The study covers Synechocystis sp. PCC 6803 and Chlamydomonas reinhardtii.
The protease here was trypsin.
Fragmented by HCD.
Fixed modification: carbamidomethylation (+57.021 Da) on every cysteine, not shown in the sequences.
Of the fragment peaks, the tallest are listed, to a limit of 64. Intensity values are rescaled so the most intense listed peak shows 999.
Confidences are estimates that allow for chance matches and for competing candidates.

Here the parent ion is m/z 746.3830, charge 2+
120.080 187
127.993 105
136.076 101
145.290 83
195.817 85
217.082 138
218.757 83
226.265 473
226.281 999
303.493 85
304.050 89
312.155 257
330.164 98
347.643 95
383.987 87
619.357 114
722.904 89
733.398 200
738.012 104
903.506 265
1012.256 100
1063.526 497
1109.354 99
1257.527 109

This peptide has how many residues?
Length: 13 residues.

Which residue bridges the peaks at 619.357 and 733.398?
The gap is 114.041, which matches asparagine (N), residue mass 114.043.

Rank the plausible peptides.
1) DTLVCGINPFLSR | firm, 99%

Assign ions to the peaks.
619.357 y5
733.398 y6
903.506 y8
1063.526 y9
217.082 b2
330.164 b3
312.155 b3-H2O
120.080 imm. F

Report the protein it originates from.
Light-independent protochlorophyllide reductase subunit N (chlN, P29683, Chlamydomonas reinhardtii), residues 322 to 334.

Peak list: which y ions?
y5, y6, y8 and y9.

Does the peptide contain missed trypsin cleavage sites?
It has none.